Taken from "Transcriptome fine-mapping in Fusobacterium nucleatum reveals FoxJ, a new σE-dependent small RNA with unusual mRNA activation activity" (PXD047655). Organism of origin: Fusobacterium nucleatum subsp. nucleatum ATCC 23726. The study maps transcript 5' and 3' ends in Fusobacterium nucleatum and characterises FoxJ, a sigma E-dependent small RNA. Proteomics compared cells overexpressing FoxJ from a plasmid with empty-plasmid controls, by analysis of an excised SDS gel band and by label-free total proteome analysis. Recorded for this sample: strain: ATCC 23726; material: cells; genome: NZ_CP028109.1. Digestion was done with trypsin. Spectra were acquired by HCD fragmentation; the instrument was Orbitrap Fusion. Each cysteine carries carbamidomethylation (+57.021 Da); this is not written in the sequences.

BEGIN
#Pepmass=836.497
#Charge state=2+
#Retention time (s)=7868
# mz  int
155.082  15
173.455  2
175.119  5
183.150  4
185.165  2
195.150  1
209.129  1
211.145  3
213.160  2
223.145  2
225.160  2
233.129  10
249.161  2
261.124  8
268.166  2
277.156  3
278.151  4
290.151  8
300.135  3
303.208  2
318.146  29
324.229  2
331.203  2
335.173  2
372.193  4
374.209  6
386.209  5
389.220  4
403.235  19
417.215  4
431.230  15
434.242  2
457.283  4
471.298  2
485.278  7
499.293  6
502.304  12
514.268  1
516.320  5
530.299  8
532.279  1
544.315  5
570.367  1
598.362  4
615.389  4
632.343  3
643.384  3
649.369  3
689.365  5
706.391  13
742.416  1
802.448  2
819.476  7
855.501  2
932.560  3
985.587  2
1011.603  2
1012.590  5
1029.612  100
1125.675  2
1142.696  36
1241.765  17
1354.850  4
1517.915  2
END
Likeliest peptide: GPYLVLPILGPTYLR 70%; else GPYIVLPILGPTYLR 25%
The I/L forms fit the peaks equally well.
Annotated peaks under the best match:
mz,ion
155.082,b2
175.119,y1
183.150,internal LP-28
185.165,internal LV-28
211.145,internal LP
213.160,internal LV
233.129,internal PY-28
249.161,internal YL-28
261.124,internal PY
268.166,internal LGP
277.156,internal YL
290.151,a3
300.135,b3-18
318.146,b3
324.229,internal LPI
374.209,internal PYL
403.235,a4
431.230,b4
434.242,y3-17
502.304,a5
530.299,b5
615.389,a6
632.343,y5-17
643.384,b6
649.369,y5
689.365,y6-17
706.391,y6
802.448,y7-17
819.476,y7
932.560,y8
1011.603,y9-18
1012.590,y9-17
1029.612,y9
1125.675,y10-17
1142.696,y10
1241.765,y11
1354.850,y12
1517.915,y13